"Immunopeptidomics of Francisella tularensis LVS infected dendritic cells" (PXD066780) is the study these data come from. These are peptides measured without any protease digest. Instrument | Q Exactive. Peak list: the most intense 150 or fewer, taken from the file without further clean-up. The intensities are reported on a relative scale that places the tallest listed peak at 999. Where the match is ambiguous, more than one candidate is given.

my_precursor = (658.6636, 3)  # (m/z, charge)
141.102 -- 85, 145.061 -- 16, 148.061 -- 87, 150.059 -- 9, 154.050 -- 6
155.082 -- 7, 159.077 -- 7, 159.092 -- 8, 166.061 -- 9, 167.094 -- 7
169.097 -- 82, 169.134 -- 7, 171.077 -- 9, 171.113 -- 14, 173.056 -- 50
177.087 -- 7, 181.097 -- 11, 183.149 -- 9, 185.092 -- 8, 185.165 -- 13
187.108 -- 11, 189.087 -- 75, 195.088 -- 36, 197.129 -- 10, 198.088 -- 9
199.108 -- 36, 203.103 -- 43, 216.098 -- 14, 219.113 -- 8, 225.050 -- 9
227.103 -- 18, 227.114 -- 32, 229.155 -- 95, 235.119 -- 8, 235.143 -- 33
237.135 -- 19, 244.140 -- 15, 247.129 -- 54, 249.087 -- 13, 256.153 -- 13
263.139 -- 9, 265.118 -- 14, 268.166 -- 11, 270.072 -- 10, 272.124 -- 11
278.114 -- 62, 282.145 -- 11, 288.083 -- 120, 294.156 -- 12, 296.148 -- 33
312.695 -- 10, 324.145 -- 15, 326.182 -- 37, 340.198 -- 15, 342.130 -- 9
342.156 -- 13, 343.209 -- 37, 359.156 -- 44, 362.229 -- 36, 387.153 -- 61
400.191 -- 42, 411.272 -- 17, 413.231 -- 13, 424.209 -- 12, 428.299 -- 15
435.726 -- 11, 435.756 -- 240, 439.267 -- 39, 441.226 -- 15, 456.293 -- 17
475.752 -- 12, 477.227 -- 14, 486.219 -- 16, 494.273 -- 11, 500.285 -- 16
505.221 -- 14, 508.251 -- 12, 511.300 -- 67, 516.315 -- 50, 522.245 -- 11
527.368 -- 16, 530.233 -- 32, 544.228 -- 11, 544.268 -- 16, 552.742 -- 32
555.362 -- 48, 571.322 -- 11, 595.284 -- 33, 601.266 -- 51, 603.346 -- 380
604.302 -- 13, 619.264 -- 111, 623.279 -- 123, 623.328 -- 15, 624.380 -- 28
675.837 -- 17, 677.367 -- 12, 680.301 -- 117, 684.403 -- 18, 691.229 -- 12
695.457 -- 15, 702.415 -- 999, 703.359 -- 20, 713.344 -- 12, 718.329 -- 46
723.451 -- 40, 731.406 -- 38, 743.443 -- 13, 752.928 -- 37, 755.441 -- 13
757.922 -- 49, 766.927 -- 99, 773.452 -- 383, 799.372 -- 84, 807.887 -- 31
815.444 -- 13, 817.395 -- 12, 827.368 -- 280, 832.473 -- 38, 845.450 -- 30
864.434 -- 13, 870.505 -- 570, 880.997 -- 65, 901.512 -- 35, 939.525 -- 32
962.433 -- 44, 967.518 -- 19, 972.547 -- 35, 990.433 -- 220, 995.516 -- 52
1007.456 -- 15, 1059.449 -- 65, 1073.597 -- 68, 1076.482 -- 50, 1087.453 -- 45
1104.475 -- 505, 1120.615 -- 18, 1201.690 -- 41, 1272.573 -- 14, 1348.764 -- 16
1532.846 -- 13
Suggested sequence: DGDVVHGFYNPAVSRIVE
Match confidence: very strong
Could also be: none
Precursor error: +2.4 ppm | Backbone bonds with an ion: 16 of 17 | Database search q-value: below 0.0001 | Neutral mass: 1972.969 Da
Annotation: internal-PA-CO = 141.10; a2 = 145.06; y1 = 148.06; internal-HG-CO = 167.09; internal-PA = 169.10; internal-AV = 171.11; b2 = 173.06; internal-VS = 187.11; internal-HG = 195.09; internal-VH = 237.14; internal-SR = 244.14; y2 = 247.13; internal-PAV = 268.17; b3-H2O = 270.07; internal-GDV = 272.12; internal-YN = 278.11; b3 = 288.08; internal-VHG = 294.16; internal-HGF = 342.16; internal-VSR = 343.21; a4 = 359.16; b4 = 387.15; y8 2+ = 435.76; internal-VHGF = 441.23; internal-VSRI = 456.29; b5 = 486.22; internal-HGFY = 505.22; internal-PAVSR = 511.30; y4 = 516.32; b10-NH3 2+ = 544.23; b10 2+ = 552.74; a6 = 595.28; b11 2+ = 601.27; y5 = 603.35; b6 = 623.28; internal-PAVSRI = 624.38; b7 = 680.30; y6-H2O = 684.40; y6 = 702.42; y7-H2O = 755.44; y7 = 773.45; b15-NH3 2+ = 799.37; b15 2+ = 807.89; b8 = 827.37; b16 2+ = 864.43; y8 = 870.51; a9 = 962.43; y9-NH3 = 967.52; b9 = 990.43; a10 = 1076.48; b10-NH3 = 1087.45; b10 = 1104.48; b12 = 1272.57